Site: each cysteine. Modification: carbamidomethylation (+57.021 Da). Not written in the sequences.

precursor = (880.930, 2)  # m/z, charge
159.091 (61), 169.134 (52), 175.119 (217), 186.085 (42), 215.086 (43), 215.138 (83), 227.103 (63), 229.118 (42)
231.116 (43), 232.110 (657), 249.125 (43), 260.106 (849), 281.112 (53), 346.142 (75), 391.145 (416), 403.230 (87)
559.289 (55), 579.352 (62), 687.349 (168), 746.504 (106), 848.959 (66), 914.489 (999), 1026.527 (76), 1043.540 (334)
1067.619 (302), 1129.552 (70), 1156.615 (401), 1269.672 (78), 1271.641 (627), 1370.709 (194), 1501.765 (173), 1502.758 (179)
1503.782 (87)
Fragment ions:
914.489	y8
260.106	b2
232.110	a2
1271.641	y11
391.145	b3
1156.615	y10
1043.540	y9
175.119	y1
1370.709	y12
1502.758	y13 13C
1501.765	y13
403.230	y3
346.142	MVD internal
227.103	EP internal
231.116	VM internal
229.118	DL internal
Sequence: CVMVDLEPTVVDEVR
Estimated probability: 0.99
Alternatives: none
Mods: only the fixed ones | Molecular formula: C74H125N19O26S2 | Share of listed intensity explained: 79% | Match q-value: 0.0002 | Stretches of unproven order: C1-V2, P8-D12, E13-V14

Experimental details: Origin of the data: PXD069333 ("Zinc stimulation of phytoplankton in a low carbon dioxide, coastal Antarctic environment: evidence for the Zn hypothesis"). Conditions of this sample: organism: marine phytoplankton community (marine metagenome); material: seawater particulate biomass on GFF filter; setting: coastal Antarctic surface ocean, shipboard incubation. Protease used: trypsin. Mass spectrometer used: Orbitrap Fusion.